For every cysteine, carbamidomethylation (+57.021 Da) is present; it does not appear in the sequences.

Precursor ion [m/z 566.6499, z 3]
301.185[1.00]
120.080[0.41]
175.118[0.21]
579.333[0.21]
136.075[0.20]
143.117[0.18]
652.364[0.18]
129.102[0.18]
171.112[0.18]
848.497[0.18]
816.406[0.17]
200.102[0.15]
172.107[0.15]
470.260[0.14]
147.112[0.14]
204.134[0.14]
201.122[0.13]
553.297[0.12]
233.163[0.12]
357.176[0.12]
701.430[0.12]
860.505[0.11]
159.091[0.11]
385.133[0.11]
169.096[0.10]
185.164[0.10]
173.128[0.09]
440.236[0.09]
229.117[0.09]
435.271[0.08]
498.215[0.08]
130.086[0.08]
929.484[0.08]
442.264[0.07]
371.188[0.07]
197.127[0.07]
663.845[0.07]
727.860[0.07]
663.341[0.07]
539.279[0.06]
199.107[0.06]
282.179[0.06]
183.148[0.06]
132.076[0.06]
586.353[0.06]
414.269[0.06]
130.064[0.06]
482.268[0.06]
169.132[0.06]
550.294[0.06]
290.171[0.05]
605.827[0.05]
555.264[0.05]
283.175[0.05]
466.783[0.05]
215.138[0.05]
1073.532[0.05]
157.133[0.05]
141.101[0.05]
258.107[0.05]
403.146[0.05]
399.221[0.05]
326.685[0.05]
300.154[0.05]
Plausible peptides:
1. VAADIVTVIDDATIPGK	0.99
PTMs: none | Molecular formula: C75H128N18O26 | Error: +1.9 ppm | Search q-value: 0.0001 | Residues whose order the peaks leave open: V1-A2, A3-D4, V6-V8, A12-T13
What each peak is:
301.185[1.00] [y3]
120.080[0.41] [none]
175.118[0.21] [none]
579.333[0.21] [none]
136.075[0.20] [none]
143.117[0.18] [a2]
652.364[0.18] [b7-H2O]
129.102[0.18] [y1-H2O]
171.112[0.18] [b2]
848.497[0.18] [none]
816.406[0.17] [y8]
200.102[0.15] [none]
172.107[0.15] [none]
470.260[0.14] [b5]
147.112[0.14] [y1]
204.134[0.14] [y2]
201.122[0.13] [none]
553.297[0.12] [none]
233.163[0.12] [none]
357.176[0.12] [b4]
701.430[0.12] [none]
860.505[0.11] [none]
159.091[0.11] [none]
385.133[0.11] [none]
169.096[0.10] [none]
185.164[0.10] [none]
173.128[0.09] [none]
440.236[0.09] [none]
229.117[0.09] [none]
435.271[0.08] [none]
498.215[0.08] [none]
130.086[0.08] [y1-NH3]
929.484[0.08] [y9]
442.264[0.07] [a5]
371.188[0.07] [internal-AADI]
197.127[0.07] [none]
663.845[0.07] [none]
727.860[0.07] [none]
663.341[0.07] [none]
539.279[0.06] [none]
199.107[0.06] [none]
282.179[0.06] [none]
183.148[0.06] [none]
132.076[0.06] [none]
586.353[0.06] [y6]
414.269[0.06] [y4]
130.064[0.06] [none]
482.268[0.06] [none]
169.132[0.06] [none]
550.294[0.06] [none]
290.171[0.05] [none]
605.827[0.05] [none]
555.264[0.05] [none]
283.175[0.05] [y3-H2O]
466.783[0.05] [none]
215.138[0.05] [none]
1073.532[0.05] [none]
157.133[0.05] [none]
141.101[0.05] [none]
258.107[0.05] [internal-AAD]
403.146[0.05] [internal-DDAT]
399.221[0.05] [internal-ADIV]
326.685[0.05] [none]
300.154[0.05] [internal-ADI]

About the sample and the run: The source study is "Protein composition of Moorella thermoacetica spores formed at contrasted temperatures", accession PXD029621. Species: Moorella thermoacetica ATCC 39073. Sample details: strain: ATCC 39073; material: spores; treatment: sporulation at 55 °C; medium: meat liver agar; extract: total spore protein extract. Digest: trypsin. Spectra from Exactive Plus, fragmentation method HCD.